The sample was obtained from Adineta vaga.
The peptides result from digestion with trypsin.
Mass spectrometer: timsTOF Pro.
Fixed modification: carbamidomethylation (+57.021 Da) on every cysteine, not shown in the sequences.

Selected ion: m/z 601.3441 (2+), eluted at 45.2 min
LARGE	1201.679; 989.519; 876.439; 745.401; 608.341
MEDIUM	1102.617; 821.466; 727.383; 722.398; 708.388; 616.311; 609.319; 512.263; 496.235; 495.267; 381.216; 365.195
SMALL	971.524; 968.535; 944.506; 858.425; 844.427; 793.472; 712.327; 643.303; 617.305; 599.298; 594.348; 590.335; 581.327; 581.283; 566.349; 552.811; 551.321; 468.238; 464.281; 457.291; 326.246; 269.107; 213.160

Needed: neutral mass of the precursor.
It comes to 1200.674 Da, via (m/z − 1.00728) × 2.

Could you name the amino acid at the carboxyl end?
K (lysine).

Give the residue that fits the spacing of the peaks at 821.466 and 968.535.
Subtraction gives 147.069, which matches the residue mass of phenylalanine (F) (147.068).

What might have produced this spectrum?
VLIMHGGLFSK
Certainty: very high

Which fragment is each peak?
213.160: b2 | 269.107: int. MH | 326.246: b3 | 365.195: int. HGGL | 381.216: y3 | 457.291: b4 | 495.267: y9++ | 551.321: y5 | 566.349: a5 | 590.335: y6-H2O | 594.348: b5 | 608.341: y6 | 708.388: b7 | 727.383: y7-H2O | 745.401: y7 | 793.472: a8 | 821.466: b8 | 858.425: y8-H2O | 876.439: y8 | 968.535: b9 | 971.524: y9-H2O | 989.519: y9 | 1102.617: y10 | 1201.679: precursor

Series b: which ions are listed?
b2, b3, b4, b5, b7, b8 and b9.

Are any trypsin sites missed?
None were missed.

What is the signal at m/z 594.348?
m/z 594.348 corresponds to b5, i.e. the first 5 residues (VLIMH), charge 1+.

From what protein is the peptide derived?
protein-serine/threonine phosphatase (EDS130_LOCUS5868, A0A813U3T7, Adineta ricciae), residues 348 to 358.